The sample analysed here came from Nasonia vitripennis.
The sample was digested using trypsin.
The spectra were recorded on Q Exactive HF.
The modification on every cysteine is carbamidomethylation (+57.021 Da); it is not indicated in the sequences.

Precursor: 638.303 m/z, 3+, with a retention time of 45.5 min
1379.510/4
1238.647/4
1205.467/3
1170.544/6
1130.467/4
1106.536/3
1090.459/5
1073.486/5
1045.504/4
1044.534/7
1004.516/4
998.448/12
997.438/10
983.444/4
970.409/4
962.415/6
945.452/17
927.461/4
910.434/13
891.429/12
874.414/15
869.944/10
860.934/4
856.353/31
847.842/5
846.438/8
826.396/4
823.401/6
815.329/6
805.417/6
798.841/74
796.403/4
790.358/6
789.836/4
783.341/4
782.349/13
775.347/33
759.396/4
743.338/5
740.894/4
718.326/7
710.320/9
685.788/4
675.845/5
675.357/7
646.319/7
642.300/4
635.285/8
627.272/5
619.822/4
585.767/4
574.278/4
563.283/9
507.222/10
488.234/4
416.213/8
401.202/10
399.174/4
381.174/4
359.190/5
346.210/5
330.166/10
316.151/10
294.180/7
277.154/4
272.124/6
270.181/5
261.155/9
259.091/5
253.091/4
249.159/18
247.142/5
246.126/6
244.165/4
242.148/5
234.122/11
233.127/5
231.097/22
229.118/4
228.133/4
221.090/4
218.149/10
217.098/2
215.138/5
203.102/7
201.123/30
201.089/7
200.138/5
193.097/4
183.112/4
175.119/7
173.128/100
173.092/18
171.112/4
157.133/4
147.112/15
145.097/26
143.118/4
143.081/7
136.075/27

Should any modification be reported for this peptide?
Yes, the peptide bears oxidation on M11.

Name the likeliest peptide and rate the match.
NFHDKTPYSIM(+15.99)FGPDK (secure, 99%)

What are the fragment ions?
  136.075 immonium Y
  147.112 y1
  234.122 a2
  359.190 y3
  381.174 b3-H2O
  399.174 b3
  416.213 y4
  563.283 y5
  585.767 y10²⁺
  642.300 b5
  646.319 y6-CH4SO
  710.320 y6
  743.338 b6
  823.401 y7
  826.396 b14²⁺
  846.438 y8-CH4SO
  891.429 y15-NH3²⁺
  910.434 y8
  1073.486 y9
  1170.544 y10
Another precursor seems to contribute: TEVAVGGWGEGGR (2+, m/z 637.81): y1 175.119, b2 231.097, b3 330.166, b4 401.202, y7 718.326, y8 775.347, y9 874.414, y10 945.452